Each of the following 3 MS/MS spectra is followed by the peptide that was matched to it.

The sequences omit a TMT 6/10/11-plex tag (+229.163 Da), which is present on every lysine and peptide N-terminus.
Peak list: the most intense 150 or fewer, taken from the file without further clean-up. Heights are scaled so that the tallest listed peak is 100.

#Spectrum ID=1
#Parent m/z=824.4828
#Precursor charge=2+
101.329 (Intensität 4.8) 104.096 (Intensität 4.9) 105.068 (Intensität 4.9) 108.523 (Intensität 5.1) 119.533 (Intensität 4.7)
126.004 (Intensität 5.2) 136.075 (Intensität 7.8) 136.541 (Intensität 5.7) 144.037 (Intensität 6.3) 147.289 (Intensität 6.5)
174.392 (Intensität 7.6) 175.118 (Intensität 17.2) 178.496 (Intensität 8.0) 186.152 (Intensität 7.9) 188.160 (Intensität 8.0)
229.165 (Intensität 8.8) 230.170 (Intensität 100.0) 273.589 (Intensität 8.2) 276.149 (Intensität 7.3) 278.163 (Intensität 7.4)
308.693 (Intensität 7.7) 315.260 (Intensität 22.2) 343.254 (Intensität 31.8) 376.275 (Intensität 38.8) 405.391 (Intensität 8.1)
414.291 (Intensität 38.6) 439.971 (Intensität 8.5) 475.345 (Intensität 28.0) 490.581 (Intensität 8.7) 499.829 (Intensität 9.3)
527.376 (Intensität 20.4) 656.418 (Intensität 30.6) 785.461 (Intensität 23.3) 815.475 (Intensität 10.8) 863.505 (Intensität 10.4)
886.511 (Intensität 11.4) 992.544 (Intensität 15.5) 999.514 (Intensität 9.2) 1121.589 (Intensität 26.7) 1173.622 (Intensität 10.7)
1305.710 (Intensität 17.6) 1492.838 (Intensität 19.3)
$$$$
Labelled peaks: 376.28 (y1 +K), 475.35 (y2 +V), 863.51 (y6), 992.54 (y7 +E), 1121.59 (y8 +E), 1305.71 (y10 +AL), 343.25 (b1 +L), 414.29 (b2 +A), 527.38 (b3 +L), 656.42 (b4 +E), 785.46 (b5 +E), 886.51 (b6 +T), 1173.62 (b9 +GTE), 315.26 (a1), 815.48 (parent-H2O^2+), 230.17 (intact tag)
Peptide: LALEETGTEVK
Confidence in the match: 99%
Share of listed intensity explained: 68% | Protein's organism: Canis lupus

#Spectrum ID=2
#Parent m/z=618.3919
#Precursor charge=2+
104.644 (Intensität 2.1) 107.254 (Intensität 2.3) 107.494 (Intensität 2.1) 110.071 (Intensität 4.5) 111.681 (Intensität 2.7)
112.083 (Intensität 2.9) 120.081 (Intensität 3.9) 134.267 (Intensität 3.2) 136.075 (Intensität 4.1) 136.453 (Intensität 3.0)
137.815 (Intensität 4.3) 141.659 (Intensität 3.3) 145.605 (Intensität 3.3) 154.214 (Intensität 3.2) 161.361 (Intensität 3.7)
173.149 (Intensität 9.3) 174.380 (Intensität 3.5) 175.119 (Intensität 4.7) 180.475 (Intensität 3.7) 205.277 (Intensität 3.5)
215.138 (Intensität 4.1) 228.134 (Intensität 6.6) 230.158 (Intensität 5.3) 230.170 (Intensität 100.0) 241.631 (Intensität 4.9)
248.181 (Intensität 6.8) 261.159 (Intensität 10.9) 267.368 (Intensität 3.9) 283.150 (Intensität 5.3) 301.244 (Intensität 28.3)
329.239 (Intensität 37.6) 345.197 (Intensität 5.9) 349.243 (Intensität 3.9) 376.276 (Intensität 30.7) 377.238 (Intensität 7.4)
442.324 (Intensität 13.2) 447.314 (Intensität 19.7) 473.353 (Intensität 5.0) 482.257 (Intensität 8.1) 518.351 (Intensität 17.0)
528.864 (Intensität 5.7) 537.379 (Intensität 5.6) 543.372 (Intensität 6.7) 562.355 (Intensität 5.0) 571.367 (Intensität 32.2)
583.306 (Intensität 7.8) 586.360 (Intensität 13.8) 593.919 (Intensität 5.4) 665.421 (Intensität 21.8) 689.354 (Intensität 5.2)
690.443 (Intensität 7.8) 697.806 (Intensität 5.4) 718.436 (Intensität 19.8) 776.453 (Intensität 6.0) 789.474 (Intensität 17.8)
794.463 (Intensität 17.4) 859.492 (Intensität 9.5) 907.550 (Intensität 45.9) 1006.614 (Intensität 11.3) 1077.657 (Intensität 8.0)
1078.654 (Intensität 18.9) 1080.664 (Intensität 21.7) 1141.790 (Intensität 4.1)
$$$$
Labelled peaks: 376.28 (y1 +K), 447.31 (y2 +A), 518.35 (y3 +A), 665.42 (y4 +F), 794.46 (y5 +E), 907.55 (y6 +L), 329.24 (b1 +V), 442.32 (b2 +L), 571.37 (b3 +E), 718.44 (b4 +F), 789.47 (b5 +A), 776.45 (y5-H2O), 301.24 (a1), 543.37 (a3), 690.44 (a4), 120.08 (immonium F), 230.17 (intact tag)
Peptide: VLEFAAK
Confidence in the match: 99%
Share of listed intensity explained: 61% | Protein's organism: Canis lupus

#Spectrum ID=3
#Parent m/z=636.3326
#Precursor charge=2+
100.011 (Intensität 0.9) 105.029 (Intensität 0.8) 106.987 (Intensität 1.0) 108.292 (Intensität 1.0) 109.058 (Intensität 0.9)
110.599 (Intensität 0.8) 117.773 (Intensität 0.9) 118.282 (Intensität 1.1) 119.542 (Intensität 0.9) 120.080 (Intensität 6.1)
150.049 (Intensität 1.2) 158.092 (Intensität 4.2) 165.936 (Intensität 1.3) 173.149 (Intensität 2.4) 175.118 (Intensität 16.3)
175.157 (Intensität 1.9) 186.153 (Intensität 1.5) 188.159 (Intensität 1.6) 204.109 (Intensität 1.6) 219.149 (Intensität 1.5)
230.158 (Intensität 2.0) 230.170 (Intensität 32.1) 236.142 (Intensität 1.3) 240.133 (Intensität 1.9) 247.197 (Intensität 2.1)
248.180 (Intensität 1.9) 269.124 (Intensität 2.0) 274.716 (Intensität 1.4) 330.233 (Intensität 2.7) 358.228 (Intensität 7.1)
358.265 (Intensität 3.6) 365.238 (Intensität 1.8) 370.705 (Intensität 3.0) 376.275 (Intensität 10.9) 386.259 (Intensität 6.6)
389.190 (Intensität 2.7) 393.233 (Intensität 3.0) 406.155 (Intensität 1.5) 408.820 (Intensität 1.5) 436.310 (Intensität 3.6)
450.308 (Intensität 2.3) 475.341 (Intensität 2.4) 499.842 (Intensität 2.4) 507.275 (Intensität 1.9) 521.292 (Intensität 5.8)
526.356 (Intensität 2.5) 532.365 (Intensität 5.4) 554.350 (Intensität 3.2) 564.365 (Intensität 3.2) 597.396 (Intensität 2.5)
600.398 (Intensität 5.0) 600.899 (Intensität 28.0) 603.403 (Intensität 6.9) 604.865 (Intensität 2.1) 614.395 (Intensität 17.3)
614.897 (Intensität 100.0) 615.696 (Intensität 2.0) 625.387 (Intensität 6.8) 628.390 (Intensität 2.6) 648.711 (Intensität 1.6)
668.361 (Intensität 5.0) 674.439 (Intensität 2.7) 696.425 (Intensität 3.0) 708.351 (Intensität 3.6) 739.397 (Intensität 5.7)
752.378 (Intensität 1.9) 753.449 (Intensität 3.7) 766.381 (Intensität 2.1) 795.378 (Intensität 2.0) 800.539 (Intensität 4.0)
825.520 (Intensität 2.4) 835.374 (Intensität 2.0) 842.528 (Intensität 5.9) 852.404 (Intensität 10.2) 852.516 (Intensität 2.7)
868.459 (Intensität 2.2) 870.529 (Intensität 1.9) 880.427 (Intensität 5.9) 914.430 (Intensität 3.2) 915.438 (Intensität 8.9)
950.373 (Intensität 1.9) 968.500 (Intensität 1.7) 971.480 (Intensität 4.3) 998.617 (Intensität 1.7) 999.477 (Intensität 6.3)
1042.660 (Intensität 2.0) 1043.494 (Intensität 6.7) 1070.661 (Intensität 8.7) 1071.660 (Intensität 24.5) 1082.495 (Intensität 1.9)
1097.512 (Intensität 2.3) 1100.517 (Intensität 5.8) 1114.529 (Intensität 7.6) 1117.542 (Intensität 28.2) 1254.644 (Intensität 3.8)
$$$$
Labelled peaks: 175.12 (y1 +R), 914.43 (y7), 358.23 (b1 +Q), 521.29 (b2 +Y), 668.36 (b3 +F), 739.40 (b4 +A), 968.50 (b6 +QT), 158.09 (y1-NH3), 330.23 (a1), 120.08 (immonium F), 230.17 (intact tag)
Peptide: QYFAQTER
Confidence in the match: 90%
Share of listed intensity explained: 17% | Protein's organism: Canis lupus

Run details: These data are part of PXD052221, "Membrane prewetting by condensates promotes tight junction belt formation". This one is from Canis lupus familiaris. Digestion protease: trypsin. These spectra were measured on Orbitrap Fusion Lumos.